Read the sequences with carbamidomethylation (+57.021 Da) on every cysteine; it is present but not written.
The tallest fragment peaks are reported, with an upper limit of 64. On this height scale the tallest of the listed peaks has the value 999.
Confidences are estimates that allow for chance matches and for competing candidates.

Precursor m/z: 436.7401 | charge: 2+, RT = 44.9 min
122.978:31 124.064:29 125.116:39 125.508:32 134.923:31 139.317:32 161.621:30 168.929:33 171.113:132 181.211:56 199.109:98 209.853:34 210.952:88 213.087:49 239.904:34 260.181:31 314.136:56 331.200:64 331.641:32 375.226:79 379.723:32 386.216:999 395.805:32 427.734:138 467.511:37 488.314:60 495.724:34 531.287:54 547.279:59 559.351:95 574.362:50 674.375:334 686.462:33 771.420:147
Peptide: TPDAIK(succ)K (80%); TPDAIKK(succ) (15%)
From protein: Succinate--CoA ligase [ADP-forming] subunit beta, mitochondrial (LSC2, P53312); Position in protein: 177-183; Measured neutral mass: 871.466 Da
Peak assignments (top candidate): 171.113 a2; 199.109 b2; 213.087 int PD; 314.136 b3; 375.226 y2; 386.216 y6++; 427.734 prec-H2O++; 488.314 y3; 559.351 y4; 674.375 y5; 771.420 y6

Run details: The sample analysed here came from Saccharomyces cerevisiae. Conditions of this sample: material: mitochondria (mitoplasts); genotype: wild type; extract: anti-succinyllysine enrichment. The protease here was trypsin. The instrument was LTQ Orbitrap Elite, and the fragmentation method was HCD.